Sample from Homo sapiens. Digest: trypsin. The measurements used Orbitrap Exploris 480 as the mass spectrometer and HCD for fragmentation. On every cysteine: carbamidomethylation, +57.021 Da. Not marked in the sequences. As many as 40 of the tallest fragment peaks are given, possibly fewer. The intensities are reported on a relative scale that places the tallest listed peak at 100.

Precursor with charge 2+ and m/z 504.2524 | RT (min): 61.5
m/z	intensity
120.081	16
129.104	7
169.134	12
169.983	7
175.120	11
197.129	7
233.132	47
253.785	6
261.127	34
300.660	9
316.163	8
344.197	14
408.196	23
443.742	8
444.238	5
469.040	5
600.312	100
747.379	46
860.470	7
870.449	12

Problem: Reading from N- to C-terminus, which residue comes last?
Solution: Arginine (R).

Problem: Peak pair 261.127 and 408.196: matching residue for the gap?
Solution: A residue mass of 147.068, that of phenylalanine (F), matches the observed gap of 147.069.

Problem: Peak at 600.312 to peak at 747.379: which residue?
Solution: The peaks are 147.067 apart, matching phenylalanine (F) with residue mass 147.068.

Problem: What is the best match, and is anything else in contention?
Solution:
1. M[Oxidation]LFPEAQR, probability 0.99

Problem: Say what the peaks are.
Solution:
imm(F) 120.081
y1 175.120
b2-CH4SO 197.129
a2 233.132
b2 261.127
y5++ 300.660
b3-CH4SO 344.197
b3 408.196
y5 600.312
y6 747.379
y7 860.470

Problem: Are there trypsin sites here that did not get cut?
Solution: None present.

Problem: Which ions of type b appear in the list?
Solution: b2 and b3.